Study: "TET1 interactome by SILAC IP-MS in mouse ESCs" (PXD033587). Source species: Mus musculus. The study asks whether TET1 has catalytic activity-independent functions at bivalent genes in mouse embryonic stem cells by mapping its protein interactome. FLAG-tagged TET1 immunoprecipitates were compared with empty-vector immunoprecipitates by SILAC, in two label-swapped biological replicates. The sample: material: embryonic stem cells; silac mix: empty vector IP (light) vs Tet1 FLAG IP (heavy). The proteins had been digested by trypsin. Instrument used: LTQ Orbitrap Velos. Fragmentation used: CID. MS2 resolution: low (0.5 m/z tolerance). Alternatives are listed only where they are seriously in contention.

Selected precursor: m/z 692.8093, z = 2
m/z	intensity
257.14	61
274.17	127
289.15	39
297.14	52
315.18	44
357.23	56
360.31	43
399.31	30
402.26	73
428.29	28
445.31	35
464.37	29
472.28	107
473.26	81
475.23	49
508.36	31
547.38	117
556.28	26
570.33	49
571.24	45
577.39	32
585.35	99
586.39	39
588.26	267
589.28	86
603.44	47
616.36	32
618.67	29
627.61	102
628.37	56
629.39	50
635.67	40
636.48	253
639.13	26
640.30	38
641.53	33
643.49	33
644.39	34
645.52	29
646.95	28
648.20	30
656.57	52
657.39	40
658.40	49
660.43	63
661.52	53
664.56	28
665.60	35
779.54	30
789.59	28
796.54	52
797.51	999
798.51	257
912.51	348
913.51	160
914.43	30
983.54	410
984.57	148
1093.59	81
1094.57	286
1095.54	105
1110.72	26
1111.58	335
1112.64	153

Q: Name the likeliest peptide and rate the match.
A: LC[+57.0215]QADPDLDSDK[+8.0142] (prob. 0.99)

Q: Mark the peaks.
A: b2 (274.17); y3 (357.23); y7 2+ (399.31); b3 (402.26); a4 (445.31); y4 (472.28); b4 (473.26); y10-H2O 2+ (547.38); y10 2+ (556.28); b5-H2O (570.33); y5 (585.35); y5 isotope (586.39); b5 (588.26); b5 isotope (589.28); y11 2+ (636.48); y7 (797.51); y7 isotope (798.51); y8 (912.51); b8 (913.51); b8 isotope (914.43); y9 (983.54); y9 isotope (984.57); y10-H2O (1093.59); y10-NH3 (1094.57); y10-NH3 isotope (1095.54); y10 (1111.58); y10 isotope (1112.64)

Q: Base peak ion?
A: That's y7 at m/z 797.51, in other words the last 7 residues (PDLDSDK), charge 1+.

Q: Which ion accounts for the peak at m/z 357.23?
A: Peak m/z 357.23 -> y3: the last 3 residues (SDK), charge 1+.

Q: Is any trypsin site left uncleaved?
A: None.

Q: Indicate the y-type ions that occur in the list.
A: y3, y4, y5, y7, y8, y9, y10 and y11.